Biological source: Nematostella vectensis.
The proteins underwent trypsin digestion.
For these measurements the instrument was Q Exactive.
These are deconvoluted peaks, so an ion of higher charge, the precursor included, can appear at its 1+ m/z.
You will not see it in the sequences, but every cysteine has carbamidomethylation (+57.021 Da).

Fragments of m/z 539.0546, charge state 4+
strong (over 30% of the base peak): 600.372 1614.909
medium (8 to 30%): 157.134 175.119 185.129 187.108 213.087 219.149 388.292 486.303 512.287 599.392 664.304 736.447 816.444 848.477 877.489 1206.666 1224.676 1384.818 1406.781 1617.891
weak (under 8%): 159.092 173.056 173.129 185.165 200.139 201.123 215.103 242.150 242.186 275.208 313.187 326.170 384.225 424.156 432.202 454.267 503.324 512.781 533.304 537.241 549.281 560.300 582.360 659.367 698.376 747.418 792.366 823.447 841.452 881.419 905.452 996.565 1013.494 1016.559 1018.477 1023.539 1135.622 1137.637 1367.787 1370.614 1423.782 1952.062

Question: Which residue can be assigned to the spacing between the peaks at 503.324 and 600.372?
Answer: Delta = 97.048; match: proline (P) (residue mass 97.053).

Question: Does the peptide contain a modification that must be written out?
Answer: No modification to report.

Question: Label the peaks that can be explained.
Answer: [(157.13, "a2"), (185.13, "b2"), (275.21, "y2"), (313.19, "b3"), (326.17, "internal-PDI"), (384.23, "b4"), (388.29, "y3"), (454.27, "internal-PDIK"), (503.32, "y4"), (512.78, "b9++"), (582.36, "y5-H2O"), (600.37, "y5"), (698.38, "y12-H2O++"), (816.44, "y7"), (877.49, "b8"), (1016.56, "y9"), (1137.64, "b10"), (1206.67, "b11-H2O"), (1224.68, "b11"), (1406.78, "b13-H2O"), (1952.06, "y17-NH3")]

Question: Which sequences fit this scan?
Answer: ALQALKDHFLSLSEPDIKK
Estimated confidence: confident, 99%

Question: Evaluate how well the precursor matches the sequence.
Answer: The calculated value is m/z 539.0546, and the resulting error is 0.0 ppm.